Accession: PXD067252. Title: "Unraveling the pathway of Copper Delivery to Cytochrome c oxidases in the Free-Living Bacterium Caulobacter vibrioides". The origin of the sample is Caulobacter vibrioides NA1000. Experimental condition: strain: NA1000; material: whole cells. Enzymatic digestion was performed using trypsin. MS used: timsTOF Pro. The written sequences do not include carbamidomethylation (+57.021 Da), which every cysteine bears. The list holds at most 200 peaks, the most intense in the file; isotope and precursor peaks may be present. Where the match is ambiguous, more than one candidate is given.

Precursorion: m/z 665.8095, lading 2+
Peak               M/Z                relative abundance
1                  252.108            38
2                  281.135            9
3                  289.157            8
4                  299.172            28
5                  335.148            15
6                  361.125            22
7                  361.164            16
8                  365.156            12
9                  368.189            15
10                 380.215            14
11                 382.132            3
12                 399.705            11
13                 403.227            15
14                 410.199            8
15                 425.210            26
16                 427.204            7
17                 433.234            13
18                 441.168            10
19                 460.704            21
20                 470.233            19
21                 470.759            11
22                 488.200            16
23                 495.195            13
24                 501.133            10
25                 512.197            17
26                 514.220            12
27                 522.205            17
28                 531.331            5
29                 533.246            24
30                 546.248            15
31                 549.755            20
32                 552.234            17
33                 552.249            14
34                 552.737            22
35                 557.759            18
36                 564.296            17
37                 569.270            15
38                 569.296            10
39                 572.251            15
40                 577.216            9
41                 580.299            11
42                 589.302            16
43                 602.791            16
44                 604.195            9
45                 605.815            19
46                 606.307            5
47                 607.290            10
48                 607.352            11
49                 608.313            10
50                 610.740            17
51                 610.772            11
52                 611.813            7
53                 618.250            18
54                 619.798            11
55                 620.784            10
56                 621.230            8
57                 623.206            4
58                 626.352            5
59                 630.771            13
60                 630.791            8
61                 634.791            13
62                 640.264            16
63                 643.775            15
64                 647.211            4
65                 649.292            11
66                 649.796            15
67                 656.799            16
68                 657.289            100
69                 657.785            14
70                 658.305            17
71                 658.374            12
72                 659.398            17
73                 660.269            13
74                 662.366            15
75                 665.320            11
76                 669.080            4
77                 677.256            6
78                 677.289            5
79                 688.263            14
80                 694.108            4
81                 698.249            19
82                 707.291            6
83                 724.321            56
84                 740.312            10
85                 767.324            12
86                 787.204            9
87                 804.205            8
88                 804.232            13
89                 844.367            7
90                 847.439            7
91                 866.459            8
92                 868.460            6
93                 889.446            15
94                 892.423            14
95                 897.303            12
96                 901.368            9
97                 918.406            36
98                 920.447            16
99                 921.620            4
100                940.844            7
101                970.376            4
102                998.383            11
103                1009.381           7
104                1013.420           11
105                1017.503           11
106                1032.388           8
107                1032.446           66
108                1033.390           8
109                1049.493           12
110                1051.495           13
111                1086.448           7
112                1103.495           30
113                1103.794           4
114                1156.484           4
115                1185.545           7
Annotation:
ion	m/z
precursor-NH3++	657.289
y8	1032.446
y5	724.321
y7	918.406
y9	1103.495
b4	299.172
b6	470.233
y4	564.296
precursor-H2O++	656.799
y9++	552.249
precursor-NH3++ isotope	657.785
b8	767.324
b7	607.290
y7-NH3	901.368
y2	289.157
y10-NH3	1185.545
y6-NH3	844.367
y9-NH3	1086.448
y5-NH3	707.291
b11	1156.484
Best match: AGVANGHCFQNR (confidence 99%)
Chemical formula: C54H83N21O17S | Precursor error: +3.6 ppm | Cleavages seen: 8 of 11 | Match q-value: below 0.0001 | Organism: Caulobacter vibrioides | Measured neutral mass: 1329.604 Da | Order taken from the database: A1-V3, F9-Q10